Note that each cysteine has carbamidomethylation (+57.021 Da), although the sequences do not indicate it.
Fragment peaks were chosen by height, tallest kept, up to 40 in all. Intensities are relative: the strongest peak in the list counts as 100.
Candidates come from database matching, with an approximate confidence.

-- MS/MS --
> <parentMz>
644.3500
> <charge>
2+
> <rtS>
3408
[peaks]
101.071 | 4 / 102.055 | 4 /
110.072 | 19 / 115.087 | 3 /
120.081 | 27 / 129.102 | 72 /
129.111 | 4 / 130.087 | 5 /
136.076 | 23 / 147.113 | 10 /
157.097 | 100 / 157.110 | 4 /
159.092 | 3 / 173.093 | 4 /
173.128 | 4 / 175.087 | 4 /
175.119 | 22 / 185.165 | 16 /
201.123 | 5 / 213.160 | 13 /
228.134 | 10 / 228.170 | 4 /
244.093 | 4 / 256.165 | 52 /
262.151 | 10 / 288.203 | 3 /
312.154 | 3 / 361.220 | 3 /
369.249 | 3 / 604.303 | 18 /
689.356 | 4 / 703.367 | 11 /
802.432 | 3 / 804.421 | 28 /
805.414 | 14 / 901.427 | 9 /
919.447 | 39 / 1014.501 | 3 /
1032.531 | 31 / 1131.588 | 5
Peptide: (carb)-LVLDTVNEVSR
Confidence in the match: 0.99
Close rivals: none in contention
Modified residues: carbamylation on the N-terminus; Chemical formula: C54H94N16O20; Calculated monoisotopic mass: 1286.6830 Da; Intensity explained: 73%; Species: Homo sapiens; Precursor neutral mass: 1286.685 Da
Peak assignments: [(102.055, "Imm-E"), (129.102, "a1"), (157.097, "b1"), (157.110, "y1-H2O"), (173.128, "int(TV-CO)"), (175.119, "y1"), (185.165, "int(VL-CO)"), (201.123, "int(TV)"), (213.160, "int(VL)"), (228.170, "a2"), (244.093, "int(NE)"), (256.165, "b2"), (262.151, "y2"), (361.220, "y3"), (369.249, "b3"), (604.303, "y5"), (703.367, "y6"), (804.421, "y7"), (919.447, "y8"), (1032.531, "y9")]

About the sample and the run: Origin (species): Homo sapiens. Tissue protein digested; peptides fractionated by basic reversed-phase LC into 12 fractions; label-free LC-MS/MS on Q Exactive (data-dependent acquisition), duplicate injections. Experimental condition: material: lung tissue; clinical group: lung squamous cell carcinoma tumor; method: label-free LC-MS/MS, Q Exactive, basic reversed-phase fractionation; fraction: bRPLC fraction 02. The digesting enzyme was trypsin. The fragmentation method was HCD.